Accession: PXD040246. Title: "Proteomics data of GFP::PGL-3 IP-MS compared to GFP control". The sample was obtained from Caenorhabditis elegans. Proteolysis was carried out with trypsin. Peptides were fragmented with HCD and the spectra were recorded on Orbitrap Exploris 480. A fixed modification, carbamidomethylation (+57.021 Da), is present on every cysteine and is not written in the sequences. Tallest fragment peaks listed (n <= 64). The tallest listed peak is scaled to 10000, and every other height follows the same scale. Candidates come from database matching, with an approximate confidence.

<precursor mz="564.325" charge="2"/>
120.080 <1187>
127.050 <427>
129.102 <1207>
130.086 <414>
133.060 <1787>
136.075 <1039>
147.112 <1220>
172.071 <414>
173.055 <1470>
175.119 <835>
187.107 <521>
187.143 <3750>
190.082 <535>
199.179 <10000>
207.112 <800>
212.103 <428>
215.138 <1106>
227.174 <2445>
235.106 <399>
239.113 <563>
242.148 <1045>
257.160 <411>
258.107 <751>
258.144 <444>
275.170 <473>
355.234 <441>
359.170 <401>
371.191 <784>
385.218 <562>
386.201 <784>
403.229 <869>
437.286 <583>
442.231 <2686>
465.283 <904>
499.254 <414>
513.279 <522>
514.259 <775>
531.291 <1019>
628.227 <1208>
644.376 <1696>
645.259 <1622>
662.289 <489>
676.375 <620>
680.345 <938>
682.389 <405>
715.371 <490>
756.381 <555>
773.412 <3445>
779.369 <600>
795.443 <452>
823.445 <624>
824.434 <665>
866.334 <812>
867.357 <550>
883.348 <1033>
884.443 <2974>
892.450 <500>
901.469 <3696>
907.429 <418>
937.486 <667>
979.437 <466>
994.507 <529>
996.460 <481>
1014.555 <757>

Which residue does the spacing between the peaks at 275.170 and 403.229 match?
The difference is 128.059, which corresponds to glutamine (Q), residue mass 128.059.

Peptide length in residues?
The peptide is 9 residues long.

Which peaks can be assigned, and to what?
y1-H2O = 129.102; y1-NH3 = 130.086; y1 = 147.112; a2 = 199.179; b2 = 227.174; int. LQ = 242.148; y2-H2O = 257.160; int. QE = 258.107; y2-NH3 = 258.144; y2 = 275.170; b3 = 355.234; int. LQE = 371.191; y3-H2O = 385.218; y3-NH3 = 386.201; y3 = 403.229; y7-H2O(2+) = 442.231; y4-H2O = 513.279; y4-NH3 = 514.259; y4 = 531.291; y5 = 644.376; y6-NH3 = 756.381; y6 = 773.412; y7-NH3 = 884.443; y7 = 901.469; y8 = 1014.555

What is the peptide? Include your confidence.
LLQELQQQK
Assignment confidence: 0.99

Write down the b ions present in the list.
b2 and b3.

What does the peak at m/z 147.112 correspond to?
At m/z 147.112 the ion is y1, which denotes the last residue (K), charge 1+.

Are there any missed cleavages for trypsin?
None were missed.